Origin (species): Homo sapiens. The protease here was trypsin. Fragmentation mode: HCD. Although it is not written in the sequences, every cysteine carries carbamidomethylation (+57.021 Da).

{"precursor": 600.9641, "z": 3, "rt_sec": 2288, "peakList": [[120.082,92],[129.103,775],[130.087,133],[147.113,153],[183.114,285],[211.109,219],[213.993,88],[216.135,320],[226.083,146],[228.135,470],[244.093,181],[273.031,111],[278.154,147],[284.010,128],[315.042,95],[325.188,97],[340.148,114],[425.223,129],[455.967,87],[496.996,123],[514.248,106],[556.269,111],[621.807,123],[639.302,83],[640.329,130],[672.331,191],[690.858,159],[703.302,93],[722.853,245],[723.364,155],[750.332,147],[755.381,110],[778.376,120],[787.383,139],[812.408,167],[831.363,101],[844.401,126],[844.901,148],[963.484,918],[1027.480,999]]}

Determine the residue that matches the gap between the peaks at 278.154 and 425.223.
The separation is 147.069, consistent with phenylalanine (F) at residue mass 147.068.

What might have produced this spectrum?
INETTSKPVQM[Oxidation]MFMK
P(correct): 90%
Other possibilities: INETTSKPVQMM[Oxidation]FMK (5%)

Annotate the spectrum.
[(120.082, "immonium F"), (129.103, "y1-18"), (130.087, "y1-17"), (147.113, "y1"), (211.109, "b2-17"), (216.135, "int. SK"), (226.083, "int. NE-18"), (228.135, "b2"), (244.093, "int. NE"), (278.154, "y2"), (325.188, "int. PVQ"), (340.148, "b3-17"), (425.223, "y3"), (514.248, "y8^2+"), (556.269, "y4"), (621.807, "y10^2+"), (639.302, "y5-64"), (640.329, "y11-64^2+"), (672.331, "y11^2+"), (690.858, "y12-64^2+"), (703.302, "y5"), (722.853, "y12^2+"), (750.332, "int. PVQM[Oxidation]MF"), (755.381, "y13-64^2+"), (778.376, "y13-18^2+"), (787.383, "y13^2+"), (831.363, "y6"), (844.401, "y14^2+"), (844.901, "y14^2+ isotope"), (963.484, "y8-64"), (1027.480, "y8")]

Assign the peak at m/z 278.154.
m/z 278.154 is labelled y2, which refers to the last 2 residues (MK), charge 1+.